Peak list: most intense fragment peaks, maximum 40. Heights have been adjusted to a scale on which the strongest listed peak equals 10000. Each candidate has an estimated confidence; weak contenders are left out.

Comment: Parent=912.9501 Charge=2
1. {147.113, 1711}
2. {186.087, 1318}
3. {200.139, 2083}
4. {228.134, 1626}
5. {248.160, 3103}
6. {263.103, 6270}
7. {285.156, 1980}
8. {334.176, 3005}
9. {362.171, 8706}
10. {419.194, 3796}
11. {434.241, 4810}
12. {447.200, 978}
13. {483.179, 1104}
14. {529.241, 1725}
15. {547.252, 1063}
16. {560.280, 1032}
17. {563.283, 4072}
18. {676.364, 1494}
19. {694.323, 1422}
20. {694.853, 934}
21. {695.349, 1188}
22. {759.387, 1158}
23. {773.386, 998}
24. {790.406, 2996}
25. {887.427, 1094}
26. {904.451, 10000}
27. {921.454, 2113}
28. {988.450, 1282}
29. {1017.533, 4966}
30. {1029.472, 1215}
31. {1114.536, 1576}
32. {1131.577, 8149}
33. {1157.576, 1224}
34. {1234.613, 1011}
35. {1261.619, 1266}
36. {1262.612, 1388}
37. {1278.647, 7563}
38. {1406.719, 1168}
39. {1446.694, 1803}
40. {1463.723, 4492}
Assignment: [Formyl]-YAVGQFNINNLEWTK [85%]
Modifications: formylation on the N-terminus
Monoisotopic mass: 1823.8842 Da
Error: +0.8 ppm
Share of listed intensity explained: 94%
Backbone bonds with an ion: 13 of 14
Residues whose order the peaks leave open: Y1-A2
Identified fragments: {"904.451": "y7", "362.171": "b3", "1131.577": "y9", "1278.647": "y10", "263.103": "b2", "1017.533": "y8", "434.241": "y3", "1463.723": "y12", "563.283": "y4", "419.194": "b4", "248.160": "y2", "334.176": "a3", "790.406": "y6", "921.454": "b8", "200.139": "internal NI-28", "285.156": "internal VGQ", "1446.694": "y12-17", "529.241": "b5-18", "147.113": "y1", "228.134": "internal NI", "1114.536": "y9-17", "676.364": "y5", "694.323": "b6", "1262.612": "b11", "186.087": "internal GQ", "1261.619": "y10-17", "695.349": "y11-17^2+", "1406.719": "y11", "887.427": "y7-17", "547.252": "b5", "1234.613": "a11", "773.386": "y6-17", "447.200": "internal GQFN", "694.853": "y11-18^2+"}

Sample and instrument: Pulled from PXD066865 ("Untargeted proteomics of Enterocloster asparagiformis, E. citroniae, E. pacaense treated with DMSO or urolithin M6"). Sample conditions: material: cell lysate; treatment: vehicle (DMSO); time: 4 h. Proteolysis: trypsin. Instrument = Orbitrap Fusion.